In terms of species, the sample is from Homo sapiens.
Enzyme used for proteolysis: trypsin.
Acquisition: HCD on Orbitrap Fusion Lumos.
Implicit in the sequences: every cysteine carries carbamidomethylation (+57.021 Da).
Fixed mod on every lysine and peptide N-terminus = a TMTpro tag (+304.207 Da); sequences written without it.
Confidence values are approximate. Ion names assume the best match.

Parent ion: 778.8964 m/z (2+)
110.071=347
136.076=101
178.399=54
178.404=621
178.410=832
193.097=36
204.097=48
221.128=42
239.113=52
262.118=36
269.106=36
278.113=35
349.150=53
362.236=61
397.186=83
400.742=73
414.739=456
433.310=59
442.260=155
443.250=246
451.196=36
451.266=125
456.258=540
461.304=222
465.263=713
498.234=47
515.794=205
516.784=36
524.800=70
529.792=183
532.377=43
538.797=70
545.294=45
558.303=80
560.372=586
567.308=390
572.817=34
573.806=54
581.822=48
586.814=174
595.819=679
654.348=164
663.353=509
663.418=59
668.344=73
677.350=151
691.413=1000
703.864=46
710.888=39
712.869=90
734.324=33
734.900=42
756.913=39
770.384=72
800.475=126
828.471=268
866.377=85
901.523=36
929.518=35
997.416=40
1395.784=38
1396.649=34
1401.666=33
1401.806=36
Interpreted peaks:
204.10,y2 +AN
866.38,y8
997.42,y9 +M
362.24,b1 +G
461.30,b2 +V
560.37,b3 +V
691.41,b4 +M
828.47,b5 +H
929.52,b6 +T
465.26,b6++
538.80,b7++ +F
567.31,b8++ +G
595.82,b9++ +G
677.35,b10++ +Y
712.87,b11++ +A
349.15,y3-H2O
456.26,b6-H2O++
529.79,b7-H2O++
558.30,b8-H2O++
586.81,b9-H2O++
668.34,b10-H2O++
703.86,b11-H2O++
433.31,a2
532.38,a3
663.42,a4
800.48,a5
901.52,a6
770.38,p-NH3++
239.11,internal HT
262.12,internal FGG
269.11,internal MH
278.11,internal GGY
110.07,H immonium
136.08,Y immonium
Match: GVVMHTFGGYAN
Probability: 99%
Mods: only the fixed ones; Molecular formula: C64[13C]7H106N16[15N]2O19S; Calculated mass: 1555.7778 Da; Error: +0.3 ppm; Backbone bonds with an ion: 11 of 11; Species: Homo sapiens; Observed mass: 1555.778 Da; Specificity: one end was not made by the enzyme; Residues whose order the peaks leave open: none